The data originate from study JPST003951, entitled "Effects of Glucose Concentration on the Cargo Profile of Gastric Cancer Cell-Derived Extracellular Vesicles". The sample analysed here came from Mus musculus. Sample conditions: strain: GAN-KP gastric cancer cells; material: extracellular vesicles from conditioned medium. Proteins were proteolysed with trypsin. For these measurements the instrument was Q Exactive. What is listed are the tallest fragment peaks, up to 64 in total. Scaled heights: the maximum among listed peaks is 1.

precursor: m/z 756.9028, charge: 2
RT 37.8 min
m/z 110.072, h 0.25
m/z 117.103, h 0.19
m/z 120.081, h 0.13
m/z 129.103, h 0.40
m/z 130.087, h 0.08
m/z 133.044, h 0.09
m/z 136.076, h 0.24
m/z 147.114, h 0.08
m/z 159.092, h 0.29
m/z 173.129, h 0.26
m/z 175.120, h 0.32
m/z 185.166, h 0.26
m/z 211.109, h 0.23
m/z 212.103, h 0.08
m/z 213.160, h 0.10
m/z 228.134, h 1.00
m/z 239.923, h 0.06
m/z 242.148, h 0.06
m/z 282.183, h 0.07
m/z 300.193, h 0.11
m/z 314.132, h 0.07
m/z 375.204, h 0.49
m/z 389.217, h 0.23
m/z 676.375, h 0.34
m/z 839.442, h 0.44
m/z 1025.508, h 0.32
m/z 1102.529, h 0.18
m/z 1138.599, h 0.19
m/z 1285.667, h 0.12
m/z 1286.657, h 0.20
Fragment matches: Imm-F (120.08) | Imm-Y (136.08) | Imm-W (159.09) | y1 (175.12) | b2-NH3 (211.11) | b2 (228.13) | b3 (375.20) | int QFL (389.22) | y6 (676.38) | y7 (839.44) | y8 (1025.51) | y9 (1138.60) | y10 (1285.67)
Ranking:
1. VQFLWYGTTNKR: 0.99
Mods: none; Chemical formula: C71H105N19O18; Theoretical neutral mass: 1511.7885 Da; Mass error: +1.7 ppm; Matched intensity: 63%; From protein: Alpha-mannosidase 2 (Man2a1, P27046); Measured neutral mass: 1511.791 Da